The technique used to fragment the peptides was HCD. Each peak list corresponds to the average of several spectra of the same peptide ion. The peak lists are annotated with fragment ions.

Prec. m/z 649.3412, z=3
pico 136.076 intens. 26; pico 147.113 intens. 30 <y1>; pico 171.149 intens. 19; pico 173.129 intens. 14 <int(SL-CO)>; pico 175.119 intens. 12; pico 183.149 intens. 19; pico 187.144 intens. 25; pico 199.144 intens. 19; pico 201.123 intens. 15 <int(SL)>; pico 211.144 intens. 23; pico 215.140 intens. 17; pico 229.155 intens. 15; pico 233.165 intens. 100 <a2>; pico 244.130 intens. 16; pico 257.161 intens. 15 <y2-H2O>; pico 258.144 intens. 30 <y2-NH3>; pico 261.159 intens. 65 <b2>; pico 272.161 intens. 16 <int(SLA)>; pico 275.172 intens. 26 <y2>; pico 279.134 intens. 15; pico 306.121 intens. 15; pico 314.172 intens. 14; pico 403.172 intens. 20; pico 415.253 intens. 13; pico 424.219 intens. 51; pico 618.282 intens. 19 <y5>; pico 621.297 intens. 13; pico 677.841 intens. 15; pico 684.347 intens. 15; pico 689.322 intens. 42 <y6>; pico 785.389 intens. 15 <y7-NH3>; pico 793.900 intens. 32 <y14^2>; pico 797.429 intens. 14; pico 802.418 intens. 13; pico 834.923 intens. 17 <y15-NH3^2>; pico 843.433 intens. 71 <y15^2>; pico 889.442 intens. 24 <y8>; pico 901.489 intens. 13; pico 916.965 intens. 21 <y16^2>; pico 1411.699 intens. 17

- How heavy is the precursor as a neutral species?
  Multiplying (m/z − 1.00728) by 3 gives a neutral mass of 1945.002 Da.

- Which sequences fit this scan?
  LFVNDRLAQSLANNDQK - high

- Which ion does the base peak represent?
  m/z 233.165 is assigned as a2, that is, the first 2 residues (LF), charge 1+, minus CO.

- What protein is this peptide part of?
  Siroheme synthase (cysG, P0AEA8), residues 182 to 198.

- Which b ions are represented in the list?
  b2.